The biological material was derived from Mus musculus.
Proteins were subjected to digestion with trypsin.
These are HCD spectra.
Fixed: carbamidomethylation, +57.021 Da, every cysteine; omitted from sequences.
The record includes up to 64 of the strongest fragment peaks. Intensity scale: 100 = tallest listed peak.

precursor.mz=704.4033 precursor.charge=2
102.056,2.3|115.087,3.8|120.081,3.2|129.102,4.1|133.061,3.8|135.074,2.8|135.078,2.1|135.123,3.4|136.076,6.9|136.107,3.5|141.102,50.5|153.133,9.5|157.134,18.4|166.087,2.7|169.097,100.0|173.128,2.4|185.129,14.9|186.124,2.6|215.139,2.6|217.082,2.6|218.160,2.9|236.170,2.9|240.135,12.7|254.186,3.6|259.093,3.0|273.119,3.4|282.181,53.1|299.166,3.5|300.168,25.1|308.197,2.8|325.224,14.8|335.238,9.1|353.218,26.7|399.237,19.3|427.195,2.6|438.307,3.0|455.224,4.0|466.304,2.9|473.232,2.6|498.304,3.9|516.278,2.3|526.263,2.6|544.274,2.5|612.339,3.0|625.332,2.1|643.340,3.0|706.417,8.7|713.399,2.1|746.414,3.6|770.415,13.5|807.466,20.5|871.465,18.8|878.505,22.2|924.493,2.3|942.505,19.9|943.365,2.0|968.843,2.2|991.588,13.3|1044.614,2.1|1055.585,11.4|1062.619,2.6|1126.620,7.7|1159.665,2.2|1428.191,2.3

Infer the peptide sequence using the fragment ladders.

Precursor m/z = 704.4033, charge = 2+, neutral mass = 1406.792 Da.

Reading the y ions from the C-terminus, with water plus a proton (19.018) as the start:
y1 153.133: +134.115 = K(+6.02)
y2 300.168: +147.035 = M(+15.99)
y3 399.237: +99.069 = V
y4 498.304: +99.067 = V
y6 713.399: +215.095 = a mass that would fit N + T, or Q + S
y7 770.415: +57.016 = G
y8 871.465: +101.050 = T
y9 942.505: +71.040 = A
y10 1055.585: +113.080 = L/I
y11 1126.620: +71.035 = A
The last y ion falls 281.18 short of MH+, which corresponds to an unresolved gap

b series, reading in from the N-terminus, initial value a proton (1.007):
b2 185.129: +184.122 = a mass that would fit A + L/I
b3 282.181: +97.052 = P
b4 353.218: +71.037 = A
b5 466.304: +113.086 = L/I

So far the sequence reads {184.122}PALATG{215.095}VVM[Oxidation]K[Label:13C(6)], with masses in place of the unread parts. L = Leu or Ile.

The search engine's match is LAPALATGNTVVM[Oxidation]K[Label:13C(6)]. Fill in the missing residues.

LA accounts for the 184.122 gap (calc. 184.121).
NT accounts for the 215.095 gap (calc. 215.091).
Peptide mass: 1406.790 Da (calculated).

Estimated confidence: near certain
Annotation:
mz,ion
153.133,y1+
300.168,y2+
399.237,y3+
498.304,y4+
713.399,y6+
770.415,y7+
871.465,y8+
942.505,y9+
1055.585,y10+
1126.620,y11+
612.339,y12++
185.129,b2+
282.181,b3+
353.218,b4+
466.304,b5+
135.123,y1-H2O+
136.107,y1-NH3+
236.170,y2-CH4SO+
335.238,y3-CH4SO+
706.417,y7-CH4SO+
807.466,y8-CH4SO+
878.505,y9-CH4SO+
924.493,y9-H2O+
991.588,y10-CH4SO+
1062.619,y11-CH4SO+
157.134,a2+
254.186,a3+
325.224,a4+
438.307,a5+
141.102,int AP-CO
169.097,int AP
240.135,int APA
273.119,int TGN